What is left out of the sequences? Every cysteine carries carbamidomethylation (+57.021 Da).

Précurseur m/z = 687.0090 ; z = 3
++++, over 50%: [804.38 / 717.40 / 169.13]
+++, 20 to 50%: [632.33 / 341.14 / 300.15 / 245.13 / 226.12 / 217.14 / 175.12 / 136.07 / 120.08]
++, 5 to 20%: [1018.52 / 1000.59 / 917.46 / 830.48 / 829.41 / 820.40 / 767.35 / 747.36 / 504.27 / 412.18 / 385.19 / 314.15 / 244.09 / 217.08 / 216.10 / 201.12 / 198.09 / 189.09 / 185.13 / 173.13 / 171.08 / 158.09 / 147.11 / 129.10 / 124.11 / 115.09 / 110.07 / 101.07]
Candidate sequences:
1) LMSAPQDALNTLGDQSLER | 0.90
PTMs: none
Theoretical neutral mass: 2058.0052 Da
Explained intensity: 46%
Cleavages seen: 8 of 18
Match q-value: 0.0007
From protein: Adenylosuccinate lyase (bma-adsl-1, A0A0I9N4H5)
Protein positions: 311-329
Residues whose order the peaks leave open: L1-M2, S3-N10, S16-E18
Annotation: 101.07: imm(Q), 158.09: y1-NH3, 175.12: y1, 217.14: a2, 245.13: b2, 300.15: internal DAL, 314.15: b3-H2O, 341.14: internal PQD, 385.19: b4-H2O, 412.18: internal APQD, 504.27: y4, 632.33: y5, 747.36: y6, 804.38: y7, 917.46: y8, 1018.52: y9

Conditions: Organism(s): Brugia malayi. Sample details: material: microfilariae; time: microfilariae; treatment: PNGase F deglycosylation in 18O water; extract: total tryptic peptides (no enrichment). Digestion enzyme: trypsin. Instrument: Q Exactive (fragmentation by HCD).